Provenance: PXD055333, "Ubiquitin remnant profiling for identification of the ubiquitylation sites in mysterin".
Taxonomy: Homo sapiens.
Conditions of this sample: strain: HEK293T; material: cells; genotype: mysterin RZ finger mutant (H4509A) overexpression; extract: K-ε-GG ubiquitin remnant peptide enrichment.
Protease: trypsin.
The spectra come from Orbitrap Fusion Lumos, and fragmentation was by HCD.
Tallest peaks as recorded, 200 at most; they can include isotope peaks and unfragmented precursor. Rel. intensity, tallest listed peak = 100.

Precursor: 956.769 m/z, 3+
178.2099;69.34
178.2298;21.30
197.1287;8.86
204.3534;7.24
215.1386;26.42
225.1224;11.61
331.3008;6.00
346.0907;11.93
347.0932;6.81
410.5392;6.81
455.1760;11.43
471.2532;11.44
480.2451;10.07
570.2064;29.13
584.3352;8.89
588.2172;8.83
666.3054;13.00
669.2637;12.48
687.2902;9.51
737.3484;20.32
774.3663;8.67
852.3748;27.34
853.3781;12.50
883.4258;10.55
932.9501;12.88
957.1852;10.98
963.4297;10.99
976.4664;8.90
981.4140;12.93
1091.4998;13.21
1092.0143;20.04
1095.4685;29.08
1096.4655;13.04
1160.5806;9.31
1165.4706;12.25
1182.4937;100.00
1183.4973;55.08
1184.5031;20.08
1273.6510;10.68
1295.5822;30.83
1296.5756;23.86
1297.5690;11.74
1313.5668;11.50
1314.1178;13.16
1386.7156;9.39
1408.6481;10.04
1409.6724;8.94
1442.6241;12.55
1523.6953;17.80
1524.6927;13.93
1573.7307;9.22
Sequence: ELDDDVTESVK(+114.04)DLLSNEDAADDAFK [99%]
Mods: a diglycine remnant of ubiquitin on K11 | Molecular formula: C119H186N30O52 | Monoisotopic mass: 2867.2832 Da | Backbone bonds with an ion: 16 of 24 | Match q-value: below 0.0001 | Protein match: Sodium-dependent neutral amino acid transporter B(0)AT2 (SLC6A15, Q9H2J7) | Position in protein: 11-35
Fragment annotation: 1182.49 [y11], 1183.50 [y11+i], 1295.58 [y12], 570.21 [b5-H2O], 1095.47 [y10], 852.37 [y8], 215.14 [a2], 1296.58 [y12+i], 737.35 [y7], 1184.50 [y11+2i], 1523.70 [y14], 1524.69 [y14+i], 1091.50 [y19^2], 1096.47 [y10+i], 666.31 [y6], 981.41 [y9], 932.95 [y16^2], 1442.62 [b12-H2O], 853.38 [y8+i], 669.26 [b6-H2O], 1165.47 [y11-NH3], 346.09 [int DDD], 1297.57 [y12+2i], 225.12 [b2-H2O], 1313.57 [y23^2], 455.18 [b4-H2O], 883.43 [y15^2], 480.25 [y4], 1408.65 [y13], 687.29 [b6], 1573.73 [b13], 976.47 [y17^2], 588.22 [b5]